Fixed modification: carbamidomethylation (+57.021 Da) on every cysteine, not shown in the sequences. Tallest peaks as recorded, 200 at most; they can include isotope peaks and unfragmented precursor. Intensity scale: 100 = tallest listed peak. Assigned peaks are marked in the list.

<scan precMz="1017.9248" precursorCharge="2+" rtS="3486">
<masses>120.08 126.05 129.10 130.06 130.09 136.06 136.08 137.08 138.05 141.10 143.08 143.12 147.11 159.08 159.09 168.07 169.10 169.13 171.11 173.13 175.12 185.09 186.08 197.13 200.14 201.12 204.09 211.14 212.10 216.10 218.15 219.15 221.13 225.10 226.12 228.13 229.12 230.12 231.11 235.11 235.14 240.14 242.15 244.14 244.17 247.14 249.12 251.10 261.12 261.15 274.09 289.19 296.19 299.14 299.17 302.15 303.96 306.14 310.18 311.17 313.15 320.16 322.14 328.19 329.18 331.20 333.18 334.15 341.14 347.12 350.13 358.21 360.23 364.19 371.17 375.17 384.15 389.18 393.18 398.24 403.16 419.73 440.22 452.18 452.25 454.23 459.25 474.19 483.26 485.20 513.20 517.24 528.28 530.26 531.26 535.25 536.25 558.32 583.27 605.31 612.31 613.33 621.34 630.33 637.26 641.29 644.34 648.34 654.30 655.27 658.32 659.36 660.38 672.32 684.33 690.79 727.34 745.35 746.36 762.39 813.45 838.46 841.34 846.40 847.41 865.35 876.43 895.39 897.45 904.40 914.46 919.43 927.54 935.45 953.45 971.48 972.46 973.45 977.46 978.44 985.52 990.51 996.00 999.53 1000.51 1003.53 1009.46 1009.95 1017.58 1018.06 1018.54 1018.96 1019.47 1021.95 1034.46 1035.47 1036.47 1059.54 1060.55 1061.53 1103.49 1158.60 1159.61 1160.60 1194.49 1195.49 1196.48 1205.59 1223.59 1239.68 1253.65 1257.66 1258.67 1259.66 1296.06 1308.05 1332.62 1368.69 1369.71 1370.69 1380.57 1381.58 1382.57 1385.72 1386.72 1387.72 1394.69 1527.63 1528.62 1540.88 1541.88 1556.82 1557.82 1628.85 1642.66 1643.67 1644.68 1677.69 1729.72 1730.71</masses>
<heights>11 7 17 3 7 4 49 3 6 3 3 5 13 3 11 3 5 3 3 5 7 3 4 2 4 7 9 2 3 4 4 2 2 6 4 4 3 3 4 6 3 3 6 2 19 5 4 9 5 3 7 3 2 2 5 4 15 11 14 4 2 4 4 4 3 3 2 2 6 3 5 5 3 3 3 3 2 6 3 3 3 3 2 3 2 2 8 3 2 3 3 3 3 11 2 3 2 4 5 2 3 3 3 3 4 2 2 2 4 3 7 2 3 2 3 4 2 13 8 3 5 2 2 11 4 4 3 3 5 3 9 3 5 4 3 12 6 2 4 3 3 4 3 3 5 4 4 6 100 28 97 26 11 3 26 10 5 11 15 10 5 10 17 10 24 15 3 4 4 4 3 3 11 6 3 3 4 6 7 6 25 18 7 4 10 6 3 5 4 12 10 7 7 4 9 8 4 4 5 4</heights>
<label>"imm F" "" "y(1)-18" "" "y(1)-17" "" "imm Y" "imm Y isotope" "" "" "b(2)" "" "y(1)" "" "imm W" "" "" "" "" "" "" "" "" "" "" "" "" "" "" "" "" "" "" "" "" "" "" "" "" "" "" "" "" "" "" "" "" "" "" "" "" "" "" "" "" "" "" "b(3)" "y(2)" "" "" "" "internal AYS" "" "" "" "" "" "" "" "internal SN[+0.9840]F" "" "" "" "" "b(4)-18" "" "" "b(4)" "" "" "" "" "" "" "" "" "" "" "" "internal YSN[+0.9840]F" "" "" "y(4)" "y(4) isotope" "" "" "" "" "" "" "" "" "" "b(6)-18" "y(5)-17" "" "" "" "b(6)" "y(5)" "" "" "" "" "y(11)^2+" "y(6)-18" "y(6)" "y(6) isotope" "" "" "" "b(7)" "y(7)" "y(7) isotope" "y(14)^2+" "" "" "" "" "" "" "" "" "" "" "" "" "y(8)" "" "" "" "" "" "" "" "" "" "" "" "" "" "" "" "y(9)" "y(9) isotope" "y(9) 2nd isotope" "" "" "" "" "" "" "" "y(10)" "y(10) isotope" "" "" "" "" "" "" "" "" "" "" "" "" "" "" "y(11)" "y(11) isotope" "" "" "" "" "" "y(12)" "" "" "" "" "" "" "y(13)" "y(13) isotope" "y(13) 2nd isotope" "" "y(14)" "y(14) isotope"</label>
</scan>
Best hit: AAYSN[+0.9840]FWCGMTSQGYYK
ID confidence: 99%
Explained intensity: 29% | Bond coverage: 14 of 16 | From protein: Procollagen galactosyltransferase 1 (COLGALT1, Q8NBJ5) | Position in protein: 196-212 | Observed mass: 2033.835 Da | Order not fixed by the main ion series: G14-Y15

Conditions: The biological source of the sample is Homo sapiens. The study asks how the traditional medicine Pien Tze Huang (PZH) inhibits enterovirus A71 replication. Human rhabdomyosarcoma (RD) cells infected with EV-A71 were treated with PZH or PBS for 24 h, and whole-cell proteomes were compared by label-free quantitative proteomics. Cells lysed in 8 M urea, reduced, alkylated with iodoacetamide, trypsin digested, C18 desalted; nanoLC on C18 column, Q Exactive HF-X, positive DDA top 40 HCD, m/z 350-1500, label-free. Peptides were generated by digestion with trypsin. Peptide fragmentation: HCD.